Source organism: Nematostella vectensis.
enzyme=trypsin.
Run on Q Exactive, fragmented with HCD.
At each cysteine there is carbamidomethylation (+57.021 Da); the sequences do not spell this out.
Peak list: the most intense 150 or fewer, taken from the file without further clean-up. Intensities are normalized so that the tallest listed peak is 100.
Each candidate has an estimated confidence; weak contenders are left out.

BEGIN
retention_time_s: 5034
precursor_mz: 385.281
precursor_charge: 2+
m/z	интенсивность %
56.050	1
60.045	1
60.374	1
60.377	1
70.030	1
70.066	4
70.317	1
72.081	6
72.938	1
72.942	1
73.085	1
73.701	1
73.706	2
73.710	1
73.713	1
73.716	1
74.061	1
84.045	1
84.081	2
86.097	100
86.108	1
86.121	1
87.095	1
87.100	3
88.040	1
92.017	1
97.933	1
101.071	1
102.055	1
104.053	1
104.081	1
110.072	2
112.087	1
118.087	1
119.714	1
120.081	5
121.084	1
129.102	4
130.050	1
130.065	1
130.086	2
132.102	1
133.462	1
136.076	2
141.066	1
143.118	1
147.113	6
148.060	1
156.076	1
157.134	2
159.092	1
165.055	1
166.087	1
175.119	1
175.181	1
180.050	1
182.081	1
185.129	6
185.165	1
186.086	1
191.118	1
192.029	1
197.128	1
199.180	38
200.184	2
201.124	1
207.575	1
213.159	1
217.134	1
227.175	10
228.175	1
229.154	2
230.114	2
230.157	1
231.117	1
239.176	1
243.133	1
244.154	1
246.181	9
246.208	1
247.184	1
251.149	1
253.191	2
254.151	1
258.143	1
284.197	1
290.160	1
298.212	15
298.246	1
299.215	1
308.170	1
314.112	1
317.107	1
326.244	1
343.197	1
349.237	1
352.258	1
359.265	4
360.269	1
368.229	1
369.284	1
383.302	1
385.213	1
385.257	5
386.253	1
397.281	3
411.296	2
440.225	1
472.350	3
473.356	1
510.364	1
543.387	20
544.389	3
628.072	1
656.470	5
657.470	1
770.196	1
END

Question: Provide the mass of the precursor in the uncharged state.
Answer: A neutral mass of 768.547 Da follows from (m/z − 1.00728) × 2.

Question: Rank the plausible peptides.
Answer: LLALLVK
Confidence in the match: 99%

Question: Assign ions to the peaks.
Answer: 147.113 (y1), 246.181 (y2), 359.265 (y3), 472.350 (y4), 543.387 (y5), 656.470 (y6), 227.175 (b2), 298.212 (b3), 411.296 (b4), 129.102 (y1-H2O), 130.086 (y1-NH3), 229.154 (y2-NH3), 199.180 (a2), 383.302 (a4), 157.134 (LA-CO internal), 185.129 (LA internal), 185.165 (LV-CO internal), 213.159 (LV internal), 326.244 (LLV internal), 397.281 (ALLV internal), 72.081 (immonium V), 84.081 (immonium K-NH3), 86.097 (immonium L/I), 73.085 (immonium V isotope), 200.184 (a2 isotope), 230.157 (y2-NH3 isotope), 247.184 (y2 isotope), 299.215 (b3 isotope), 360.269 (y3 isotope), 473.356 (y4 isotope), 544.389 (y5 isotope), 657.470 (y6 isotope)

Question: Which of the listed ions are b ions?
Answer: b2, b3 and b4.

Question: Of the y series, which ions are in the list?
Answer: y1, y2, y3, y4, y5 and y6.

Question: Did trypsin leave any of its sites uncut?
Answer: It has none.